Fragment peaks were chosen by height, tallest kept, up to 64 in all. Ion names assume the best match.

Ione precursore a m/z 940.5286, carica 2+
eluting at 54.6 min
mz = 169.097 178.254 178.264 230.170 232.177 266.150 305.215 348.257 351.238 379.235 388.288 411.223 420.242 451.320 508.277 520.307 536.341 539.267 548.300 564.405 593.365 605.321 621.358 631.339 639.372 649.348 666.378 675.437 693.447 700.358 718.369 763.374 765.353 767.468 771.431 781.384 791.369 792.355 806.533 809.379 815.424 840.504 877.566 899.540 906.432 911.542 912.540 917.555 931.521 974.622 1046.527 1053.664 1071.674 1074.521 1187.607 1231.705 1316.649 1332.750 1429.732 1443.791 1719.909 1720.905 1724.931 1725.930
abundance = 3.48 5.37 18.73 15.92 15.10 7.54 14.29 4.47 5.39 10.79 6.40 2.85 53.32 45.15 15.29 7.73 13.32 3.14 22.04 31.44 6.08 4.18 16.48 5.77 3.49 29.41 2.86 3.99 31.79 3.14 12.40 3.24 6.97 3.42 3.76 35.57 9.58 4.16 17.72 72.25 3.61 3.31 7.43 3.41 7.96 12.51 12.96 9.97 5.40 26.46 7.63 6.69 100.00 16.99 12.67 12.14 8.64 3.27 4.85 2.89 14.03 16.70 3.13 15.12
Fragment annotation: 451.320 (y1), 564.405 (y2), 693.447 (y3), 806.533 (y4), 877.566 (y5), 974.622 (y6), 1071.674 (y7), 536.341 (y7 2+), 1231.705 (y8), 1332.750 (y9), 420.242 (b1), 548.300 (b2), 649.348 (b3), 809.379 (b4), 906.432 (b5), 1074.521 (b7), 1187.607 (b8), 1316.649 (b9), 1429.732 (b10), 675.437 (y3-H2O), 1053.664 (y7-H2O), 1443.791 (y10-NH3), 631.339 (b3-H2O), 791.369 (b4-H2O), 792.355 (b4-NH3), 520.307 (a2), 621.358 (a3), 781.384 (a4), 1046.527 (a7), 931.521 (precursor-H2O 2+), 169.097 (internal PA), 266.150 (internal PPA), 379.235 (internal PPAI), 411.223 (internal PAIE), 508.277 (internal PPAIE), 305.215 (cleaved tag)
Leading candidate: [+304.2071]-DQTC[+57.0215]PPAIELK[+304.2071]
How sure: confident, 99%
Alternative assignments: -
Molecular formula: C70[13C]14H140N16[15N]4O25S | Theoretical neutral mass: 1879.0370 Da | Share of listed intensity explained: 76% | Bond coverage: 10 of 10 | Source protein: Titin (Ttn, A2ASS6) | Position in protein: 17902-17912 | Taxon: Mus musculus

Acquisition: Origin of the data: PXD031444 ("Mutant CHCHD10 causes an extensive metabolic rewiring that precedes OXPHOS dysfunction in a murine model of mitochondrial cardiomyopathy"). Sample origin: Mus musculus. Experimental condition: material: heart. The protein sample was treated with trypsin for digestion. Spectra were acquired by HCD fragmentation; the instrument was Orbitrap Fusion Lumos.